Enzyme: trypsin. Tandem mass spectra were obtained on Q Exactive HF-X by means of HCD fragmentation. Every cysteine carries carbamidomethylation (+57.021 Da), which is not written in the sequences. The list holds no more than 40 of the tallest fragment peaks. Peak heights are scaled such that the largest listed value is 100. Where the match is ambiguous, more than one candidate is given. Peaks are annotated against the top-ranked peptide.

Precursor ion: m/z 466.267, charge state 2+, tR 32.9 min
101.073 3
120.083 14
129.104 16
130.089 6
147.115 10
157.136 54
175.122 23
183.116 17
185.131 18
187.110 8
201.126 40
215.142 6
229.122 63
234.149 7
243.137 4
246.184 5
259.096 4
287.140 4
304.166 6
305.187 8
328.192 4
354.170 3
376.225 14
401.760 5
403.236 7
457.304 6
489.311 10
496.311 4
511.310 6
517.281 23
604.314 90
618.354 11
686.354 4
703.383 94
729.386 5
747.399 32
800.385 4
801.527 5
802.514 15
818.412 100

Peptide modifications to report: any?
Negative.

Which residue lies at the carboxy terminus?
Lysine, i.e. K.

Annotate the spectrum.
147.115 y1+, 234.149 y2+, 305.187 y3+, 376.225 y4+, 489.311 y5+, 618.354 y6+, 747.399 y7+, 185.131 b2+, 129.104 y1-H2O+, 130.089 y1-NH3+, 729.386 y7-H2O+, 157.136 a2+

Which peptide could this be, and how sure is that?
ALEEIAASK - very high
Probable second peptide in the scan: IDVSNVER (2+), giving 175.122 y1+, 229.122 b2+, 304.166 y2+, 328.192 b3+, 403.236 y3+, 517.281 y4+, 604.314 y5+, 703.383 y6+, 818.412 y7+